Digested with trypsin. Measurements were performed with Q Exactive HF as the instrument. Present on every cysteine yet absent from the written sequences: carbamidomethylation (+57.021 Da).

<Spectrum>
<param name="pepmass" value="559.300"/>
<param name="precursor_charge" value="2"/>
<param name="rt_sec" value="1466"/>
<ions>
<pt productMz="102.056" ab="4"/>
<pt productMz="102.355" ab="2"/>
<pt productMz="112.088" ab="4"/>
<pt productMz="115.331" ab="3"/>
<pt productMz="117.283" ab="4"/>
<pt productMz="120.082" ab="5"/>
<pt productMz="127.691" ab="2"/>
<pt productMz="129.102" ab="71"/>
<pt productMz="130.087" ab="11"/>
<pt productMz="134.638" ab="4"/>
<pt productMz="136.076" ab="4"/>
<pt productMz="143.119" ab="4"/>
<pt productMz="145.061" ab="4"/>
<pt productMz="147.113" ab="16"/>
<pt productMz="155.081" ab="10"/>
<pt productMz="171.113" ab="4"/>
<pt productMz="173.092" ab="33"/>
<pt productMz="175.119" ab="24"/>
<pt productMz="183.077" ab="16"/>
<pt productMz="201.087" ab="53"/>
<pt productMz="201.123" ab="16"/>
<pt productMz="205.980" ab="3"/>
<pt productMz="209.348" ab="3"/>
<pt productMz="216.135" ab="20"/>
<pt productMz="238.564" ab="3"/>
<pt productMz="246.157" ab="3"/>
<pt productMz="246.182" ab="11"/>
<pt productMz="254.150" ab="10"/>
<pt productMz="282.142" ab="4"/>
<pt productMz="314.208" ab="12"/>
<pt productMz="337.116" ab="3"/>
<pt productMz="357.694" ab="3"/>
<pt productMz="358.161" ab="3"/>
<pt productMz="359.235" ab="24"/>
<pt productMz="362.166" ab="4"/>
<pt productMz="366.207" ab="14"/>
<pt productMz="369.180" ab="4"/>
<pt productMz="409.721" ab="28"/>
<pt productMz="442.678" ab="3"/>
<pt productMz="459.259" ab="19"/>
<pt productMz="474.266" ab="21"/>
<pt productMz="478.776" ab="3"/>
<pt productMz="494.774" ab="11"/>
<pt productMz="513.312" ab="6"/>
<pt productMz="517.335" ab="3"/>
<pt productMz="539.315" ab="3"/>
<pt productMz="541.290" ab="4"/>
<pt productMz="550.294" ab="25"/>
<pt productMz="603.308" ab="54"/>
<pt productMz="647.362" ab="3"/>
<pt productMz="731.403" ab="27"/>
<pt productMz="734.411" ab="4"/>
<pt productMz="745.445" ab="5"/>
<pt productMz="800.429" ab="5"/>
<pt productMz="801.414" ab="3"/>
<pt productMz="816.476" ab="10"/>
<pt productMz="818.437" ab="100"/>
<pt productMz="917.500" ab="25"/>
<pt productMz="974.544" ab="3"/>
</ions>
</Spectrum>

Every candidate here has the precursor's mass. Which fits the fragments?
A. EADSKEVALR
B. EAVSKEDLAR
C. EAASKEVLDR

Candidate B, EAVSKEDLAR.

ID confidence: highly likely, 90%
Interpreted peaks: 175.119 y1, 246.157 y2, 359.235 y3, 474.266 y4, 603.308 y5, 731.403 y6, 366.207 y6 2+, 818.437 y7, 409.721 y7 2+, 917.500 y8, 459.259 y8 2+, 494.774 y9 2+, 201.087 b2, 357.694 y6-NH3 2+, 800.429 y7-H2O, 801.414 y7-NH3, 183.077 b2-H2O, 282.142 b3-H2O, 369.180 b4-H2O, 102.056 a1, 173.092 a2, 550.294 precursor-H2O 2+, 143.119 internal AV-CO, 171.113 internal AV, 216.135 internal SK, 358.161 internal EDL, 112.088 immonium R-NH3